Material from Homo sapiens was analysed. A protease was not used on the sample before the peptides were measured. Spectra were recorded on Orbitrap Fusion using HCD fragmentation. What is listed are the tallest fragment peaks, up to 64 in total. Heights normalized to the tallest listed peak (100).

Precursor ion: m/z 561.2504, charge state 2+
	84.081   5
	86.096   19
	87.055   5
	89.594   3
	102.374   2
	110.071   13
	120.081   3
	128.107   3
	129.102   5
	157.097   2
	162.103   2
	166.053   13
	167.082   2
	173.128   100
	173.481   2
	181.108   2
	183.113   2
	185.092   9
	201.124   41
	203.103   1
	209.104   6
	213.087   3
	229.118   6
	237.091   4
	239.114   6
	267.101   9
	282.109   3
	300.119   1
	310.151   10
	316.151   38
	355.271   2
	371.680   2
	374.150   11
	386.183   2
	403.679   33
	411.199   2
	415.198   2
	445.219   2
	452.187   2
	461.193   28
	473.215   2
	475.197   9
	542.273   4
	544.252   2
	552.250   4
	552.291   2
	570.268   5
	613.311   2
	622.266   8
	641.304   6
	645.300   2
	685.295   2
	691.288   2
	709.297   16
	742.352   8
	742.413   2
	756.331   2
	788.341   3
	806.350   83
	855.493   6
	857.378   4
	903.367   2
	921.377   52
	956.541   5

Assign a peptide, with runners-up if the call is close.
1) SLDPSFTHAM(+15.99) (99%)

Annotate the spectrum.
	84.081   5 ?
	86.096   19 imm L/I
	87.055   5 ?
	89.594   3 ?
	102.374   2 ?
	110.071   13 imm H
	120.081   3 imm F
	128.107   3 ?
	129.102   5 ?
	157.097   2 int(PS-CO)
	162.103   2 ?
	166.053   13 y1
	167.082   2 int(PS-H2O)
	173.128   100 a2
	173.481   2 ?
	181.108   2 int(HA-CO)
	183.113   2 b2-H2O
	185.092   9 int(PS)
	201.124   41 b2
	203.103   1 ?
	209.104   6 int(HA)
	213.087   3 int(DP)
	229.118   6 int(LD)
	237.091   4 y2
	239.114   6 int(TH)
	267.101   9 ?
	282.109   3 int(DPS-H2O)
	300.119   1 int(DPS)
	310.151   10 y3-CH4SO
	316.151   38 b3
	355.271   2 ?
	371.680   2 y7-CH4SO^2
	374.150   11 y3
	386.183   2 int(FTH)
	403.679   33 y7^2
	411.199   2 y4-CH4SO
	415.198   2 ?
	445.219   2 ?
	452.187   2 y8-H2O^2
	461.193   28 y8^2
	473.215   2 int(SFTH)
	475.197   9 y4
	542.273   4 ?
	544.252   2 ?
	552.250   4 parent-H2O^2
	552.291   2 ?
	570.268   5 int(PSFTH)
	613.311   2 ?
	622.266   8 y5
	641.304   6 int(PSFTHA)
	645.300   2 y6-CH4SO
	685.295   2 ?
	691.288   2 y6-H2O
	709.297   16 y6
	742.352   8 y7-CH4SO
	742.413   2 ?
	756.331   2 ?
	788.341   3 y7-H2O
	806.350   83 y7
	855.493   6 ?
	857.378   4 y8-CH4SO
	903.367   2 y8-H2O
	921.377   52 y8
	956.541   5 ?
Probable co-eluting peptide: KLIDGTNITM(+15.99) (2+), giving 267.101 (y2), 355.271 (b3), 742.413 (b7), 855.493 (b8), 956.541 (b9)